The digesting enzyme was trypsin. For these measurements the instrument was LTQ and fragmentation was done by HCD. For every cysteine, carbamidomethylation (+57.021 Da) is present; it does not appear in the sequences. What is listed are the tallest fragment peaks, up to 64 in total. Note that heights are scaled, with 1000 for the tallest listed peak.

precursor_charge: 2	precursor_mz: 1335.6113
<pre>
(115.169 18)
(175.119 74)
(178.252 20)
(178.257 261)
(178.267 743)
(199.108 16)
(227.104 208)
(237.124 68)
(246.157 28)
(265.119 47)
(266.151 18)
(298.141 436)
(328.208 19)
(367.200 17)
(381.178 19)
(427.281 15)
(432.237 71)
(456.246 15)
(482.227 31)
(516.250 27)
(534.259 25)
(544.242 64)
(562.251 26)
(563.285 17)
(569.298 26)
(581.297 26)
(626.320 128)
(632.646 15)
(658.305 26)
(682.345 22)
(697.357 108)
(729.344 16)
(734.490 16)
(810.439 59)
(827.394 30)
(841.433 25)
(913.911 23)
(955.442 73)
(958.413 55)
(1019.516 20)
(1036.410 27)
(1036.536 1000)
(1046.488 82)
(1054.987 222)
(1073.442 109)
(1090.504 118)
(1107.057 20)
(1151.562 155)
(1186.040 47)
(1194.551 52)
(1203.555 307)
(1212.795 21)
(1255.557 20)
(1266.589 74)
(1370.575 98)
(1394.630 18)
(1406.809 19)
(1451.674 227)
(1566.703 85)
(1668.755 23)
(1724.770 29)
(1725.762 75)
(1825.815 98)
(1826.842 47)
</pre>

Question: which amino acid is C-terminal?
The residue is arginine (R).

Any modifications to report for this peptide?
No, none to report.

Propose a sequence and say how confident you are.
TYPEAPSVTGTDGGADDPEIAGHWAR
Estimated confidence: 99%

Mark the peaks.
[(175.119, "y1"), (199.108, "int PE-CO"), (227.104, "int PE"), (237.124, "a2"), (246.157, "y2"), (265.119, "b2"), (298.141, "int PEA"), (432.237, "y3"), (482.227, "int PEAPS"), (534.259, "a5"), (544.242, "b5-H2O"), (562.251, "b5"), (569.298, "y4"), (581.297, "int PEAPSV"), (626.320, "y5"), (697.357, "y6"), (810.439, "y7"), (827.394, "b8-H2O"), (1019.516, "y9-NH3"), (1036.536, "y9"), (1054.987, "y21(2+)"), (1090.504, "y22(2+)"), (1151.562, "y10"), (1194.551, "y24-H2O(2+)"), (1203.555, "y24(2+)"), (1266.589, "y11"), (1451.674, "y14"), (1566.703, "y15"), (1724.770, "y17"), (1825.815, "y18")]

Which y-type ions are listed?
y1, y2, y3, y4, y5, y6, y7, y9, y10, y11, y14, y15, y17, y18, y21, y22 and y24.